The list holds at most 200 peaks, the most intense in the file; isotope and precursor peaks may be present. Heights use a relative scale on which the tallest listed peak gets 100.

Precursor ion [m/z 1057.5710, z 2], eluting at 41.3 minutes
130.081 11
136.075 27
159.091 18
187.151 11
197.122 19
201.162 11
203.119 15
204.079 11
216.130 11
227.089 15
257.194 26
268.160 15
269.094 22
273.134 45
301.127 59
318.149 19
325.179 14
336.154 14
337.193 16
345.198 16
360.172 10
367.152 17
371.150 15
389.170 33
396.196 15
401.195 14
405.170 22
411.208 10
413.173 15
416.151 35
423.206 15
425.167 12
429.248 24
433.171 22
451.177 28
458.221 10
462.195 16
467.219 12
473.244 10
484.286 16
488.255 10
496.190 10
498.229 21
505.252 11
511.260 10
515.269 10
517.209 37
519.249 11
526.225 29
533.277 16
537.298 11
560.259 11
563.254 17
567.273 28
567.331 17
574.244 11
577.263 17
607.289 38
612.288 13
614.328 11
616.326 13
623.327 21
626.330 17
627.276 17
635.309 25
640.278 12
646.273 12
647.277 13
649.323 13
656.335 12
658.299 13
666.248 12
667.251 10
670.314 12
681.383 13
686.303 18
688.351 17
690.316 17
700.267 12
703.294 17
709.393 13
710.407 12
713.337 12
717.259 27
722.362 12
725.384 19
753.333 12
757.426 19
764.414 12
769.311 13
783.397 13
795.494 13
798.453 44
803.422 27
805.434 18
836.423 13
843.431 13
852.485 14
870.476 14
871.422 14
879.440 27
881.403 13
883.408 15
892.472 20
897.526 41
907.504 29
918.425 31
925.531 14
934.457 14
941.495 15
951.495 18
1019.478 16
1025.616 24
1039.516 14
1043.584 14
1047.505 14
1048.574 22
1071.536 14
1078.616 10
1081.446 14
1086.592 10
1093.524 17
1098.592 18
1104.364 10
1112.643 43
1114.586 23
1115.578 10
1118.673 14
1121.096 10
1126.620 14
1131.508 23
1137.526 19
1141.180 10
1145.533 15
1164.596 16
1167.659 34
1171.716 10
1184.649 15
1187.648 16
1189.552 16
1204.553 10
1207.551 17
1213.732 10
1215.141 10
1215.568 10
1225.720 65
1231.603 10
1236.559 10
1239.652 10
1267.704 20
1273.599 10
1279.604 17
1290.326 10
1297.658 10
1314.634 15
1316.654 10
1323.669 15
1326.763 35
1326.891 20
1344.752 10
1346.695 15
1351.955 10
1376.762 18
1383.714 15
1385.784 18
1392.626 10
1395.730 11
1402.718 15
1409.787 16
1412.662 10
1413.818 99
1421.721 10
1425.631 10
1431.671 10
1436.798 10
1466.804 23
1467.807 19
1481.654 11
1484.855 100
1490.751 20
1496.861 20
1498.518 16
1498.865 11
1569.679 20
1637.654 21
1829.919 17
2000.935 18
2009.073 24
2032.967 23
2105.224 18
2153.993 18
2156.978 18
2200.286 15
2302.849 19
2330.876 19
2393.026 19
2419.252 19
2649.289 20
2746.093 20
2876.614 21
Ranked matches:
1. NWDTLASTLSKVREQLGPV	confident
Mods: none | Molecular formula: C93H152N26O30 | Backbone bonds with an ion: 11 of 18 | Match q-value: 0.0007 | From protein: Apolipoprotein A-I (APOA1, P15497) | Species: Bos taurus | Precursor neutral mass: 2113.127 Da
Fragment ions:
1484.855	y14
1413.818	y13
1225.720	y11
301.127	b2
273.134	a2
798.453	y7
1112.643	y10
897.526	y8
517.209	b4
1326.763	y12
416.151	b3
907.504	y17^2
1025.616	y9
1466.804	y14-H2O
1048.574	precursor-H2O^2
1467.807	y14-H2O 13C
159.091	imm. W
941.495	b17-H2O^2
1071.536	b10-H2O
871.422	b8-H2O
612.288	b5-H2O
1316.654	b12

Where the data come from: The sample analysed here came from Homo sapiens. Sample conditions: run type: fraction series; strain: IHW09013; material: HLA-homozygous B lymphoblastoid cells; medium: RPMI with 15% fetal bovine serum and sodium pyruvate; extract: HLA-DQ-bound peptides (SPVL3 antibody affinity eluate); fraction: RP-HPLC fraction 27. Measurement was carried out with no protease digestion. Spectrometer: TripleTOF 5600.